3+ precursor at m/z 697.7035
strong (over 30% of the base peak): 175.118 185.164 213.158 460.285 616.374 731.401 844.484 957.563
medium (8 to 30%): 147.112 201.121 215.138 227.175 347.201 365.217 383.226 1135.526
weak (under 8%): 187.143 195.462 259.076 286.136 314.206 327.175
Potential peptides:
- IVTSLGDTAEM(ox)IIDGVLATR (90%)
PTMs: oxidation on M11 | Mass error: -2.0 ppm | Share of listed intensity explained: 87% | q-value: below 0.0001 | Source protein: Uncharacterized protein (PTTT1_LOCUS31203, A0A8J9SA88) | Location: 102-121 | Observed mass: 2090.089 Da
Assigned peaks: 731.401 (y7), 616.374 (y6), 185.164 (a2), 844.484 (y8), 213.158 (b2), 460.285 (y4), 957.563 (y9), 175.118 (y1), 201.121 (internal-VT), 347.201 (y3), 383.226 (b4-H2O), 227.175 (internal-II), 314.206 (b3), 286.136 (internal-LGD)

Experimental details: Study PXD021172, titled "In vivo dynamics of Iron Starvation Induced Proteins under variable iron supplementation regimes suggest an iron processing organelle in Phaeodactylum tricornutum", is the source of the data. The sample analysed here came from Phaeodactylum tricornutum. Recorded for this sample: material: cells. The proteins were cleaved with trypsin. Instrument: Q Exactive Plus.